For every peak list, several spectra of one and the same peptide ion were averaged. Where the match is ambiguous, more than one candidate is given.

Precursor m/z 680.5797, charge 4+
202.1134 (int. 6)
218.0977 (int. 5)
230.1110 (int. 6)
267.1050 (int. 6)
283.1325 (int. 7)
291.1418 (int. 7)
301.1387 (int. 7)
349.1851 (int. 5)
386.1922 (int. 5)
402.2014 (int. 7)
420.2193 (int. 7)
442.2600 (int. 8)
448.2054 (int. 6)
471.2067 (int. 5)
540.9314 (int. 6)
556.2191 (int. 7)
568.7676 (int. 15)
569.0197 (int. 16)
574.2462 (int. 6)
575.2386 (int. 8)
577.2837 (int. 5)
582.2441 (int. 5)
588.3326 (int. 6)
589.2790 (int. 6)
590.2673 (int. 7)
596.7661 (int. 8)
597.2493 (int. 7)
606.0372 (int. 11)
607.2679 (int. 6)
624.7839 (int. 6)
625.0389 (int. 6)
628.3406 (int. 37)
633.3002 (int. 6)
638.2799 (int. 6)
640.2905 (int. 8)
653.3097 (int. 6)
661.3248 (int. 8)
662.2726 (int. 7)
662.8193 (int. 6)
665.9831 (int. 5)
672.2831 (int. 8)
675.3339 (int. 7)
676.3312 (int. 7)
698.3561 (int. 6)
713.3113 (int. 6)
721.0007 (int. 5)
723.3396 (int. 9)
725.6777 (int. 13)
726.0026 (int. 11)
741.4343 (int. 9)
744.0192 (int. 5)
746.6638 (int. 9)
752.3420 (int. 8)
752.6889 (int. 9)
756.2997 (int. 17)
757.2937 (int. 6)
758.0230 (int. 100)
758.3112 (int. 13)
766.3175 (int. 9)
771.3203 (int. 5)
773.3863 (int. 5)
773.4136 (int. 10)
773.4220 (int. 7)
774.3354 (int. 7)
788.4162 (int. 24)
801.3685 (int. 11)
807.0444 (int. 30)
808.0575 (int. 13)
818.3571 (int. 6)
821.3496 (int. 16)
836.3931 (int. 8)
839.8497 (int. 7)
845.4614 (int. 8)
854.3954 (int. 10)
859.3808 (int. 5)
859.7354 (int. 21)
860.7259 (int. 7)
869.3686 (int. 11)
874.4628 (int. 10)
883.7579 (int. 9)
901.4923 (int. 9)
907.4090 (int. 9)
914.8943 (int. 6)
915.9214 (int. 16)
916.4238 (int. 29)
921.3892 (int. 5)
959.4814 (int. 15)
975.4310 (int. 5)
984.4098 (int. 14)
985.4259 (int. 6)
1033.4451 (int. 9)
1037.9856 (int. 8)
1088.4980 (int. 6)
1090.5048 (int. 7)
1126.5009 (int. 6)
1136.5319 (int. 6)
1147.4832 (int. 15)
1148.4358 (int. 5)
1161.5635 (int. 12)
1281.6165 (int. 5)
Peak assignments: 442.26: y4, 628.34: y5 +W, 741.43: y6 +L, 1281.62: y11, 915.92: y16^2+, 725.68: y19^3+ +TDK, 1136.53: y20^2+ +P, 758.02: y20^3+, 807.04: y21^3+ +F, 859.74: y23^3+ +SA, 230.11: b3 +AAS, 301.14: b4 +A, 448.21: b5 +F, 662.82: b13^2+, 921.39: b18^2+, 1090.50: y9-NH3, 589.28: y10-NH3^2+, 801.37: y14-H2O^2+, 907.41: y16-NH3^2+, 283.13: b4-H2O, 202.11: a3, 420.22: a5, 676.33: precursor-NH3^4+, 653.31: int PTDKPN, 726.00: y19^3+ isotope, 916.42: y16^2+ isotope
Plausible peptides:
1. AASAFPTDKPNSHNSSDNHLWLGPR, 99%
Chemical formula: C118H175N37O38; Explained intensity: 39%; Stretches of unproven order: T7-K9, P10-H13, S15-N18, L22-R25

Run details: Source species: Zea mays. How were the ions fragmented? By CID.